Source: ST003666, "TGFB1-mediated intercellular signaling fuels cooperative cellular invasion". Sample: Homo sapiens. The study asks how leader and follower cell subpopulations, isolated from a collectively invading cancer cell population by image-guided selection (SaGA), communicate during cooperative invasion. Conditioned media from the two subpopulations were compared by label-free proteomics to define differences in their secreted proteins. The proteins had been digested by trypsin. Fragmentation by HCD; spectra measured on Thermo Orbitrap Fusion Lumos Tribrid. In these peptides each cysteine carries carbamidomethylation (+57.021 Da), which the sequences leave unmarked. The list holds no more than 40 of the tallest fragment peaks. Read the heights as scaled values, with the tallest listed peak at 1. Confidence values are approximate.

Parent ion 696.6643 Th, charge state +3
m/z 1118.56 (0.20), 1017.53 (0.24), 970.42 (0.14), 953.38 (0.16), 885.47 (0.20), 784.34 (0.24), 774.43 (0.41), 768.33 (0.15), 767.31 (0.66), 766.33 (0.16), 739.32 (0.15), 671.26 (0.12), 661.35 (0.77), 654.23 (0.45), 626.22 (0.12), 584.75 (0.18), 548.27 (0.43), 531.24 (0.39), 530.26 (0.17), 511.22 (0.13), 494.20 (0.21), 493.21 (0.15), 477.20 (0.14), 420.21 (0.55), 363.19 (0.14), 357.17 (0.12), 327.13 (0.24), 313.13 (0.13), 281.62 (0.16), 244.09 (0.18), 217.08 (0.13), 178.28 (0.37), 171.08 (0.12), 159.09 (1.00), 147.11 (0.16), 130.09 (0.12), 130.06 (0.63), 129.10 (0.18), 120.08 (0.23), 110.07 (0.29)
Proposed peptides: {"QSGTHCLWTDQLLQGSEK": 0.99}
Precursor mass error: -1.5 ppm; Matched intensity: 80%; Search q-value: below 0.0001; Protein's organism: Homo sapiens; Measured neutral mass: 2086.971 Da; Specificity: one end was not made by the enzyme; Residues the ladder does not order: Q1-C6, D10-Q11, S16-E17
Peak identities: {"110.07": "immonium H", "129.10": "y1-H2O", "130.09": "y1-NH3", "147.11": "y1", "159.09": "immonium W", "217.08": "int TD", "244.09": "int DQ", "327.13": "b6-H2O++", "357.17": "int DQL", "363.19": "y3", "420.21": "y4", "477.20": "b8-NH3++", "493.21": "b5-H2O", "494.20": "b5-NH3", "530.26": "y5-H2O", "531.24": "y5-NH3", "548.27": "y5", "584.75": "b10-H2O++", "654.23": "b6-NH3", "661.35": "y6", "671.26": "b6", "766.33": "b7-H2O", "767.31": "b7-NH3", "774.43": "y7", "784.34": "b7", "885.47": "y8-NH3", "953.38": "b8-NH3", "970.42": "b8", "1017.53": "y9", "1118.56": "y10"}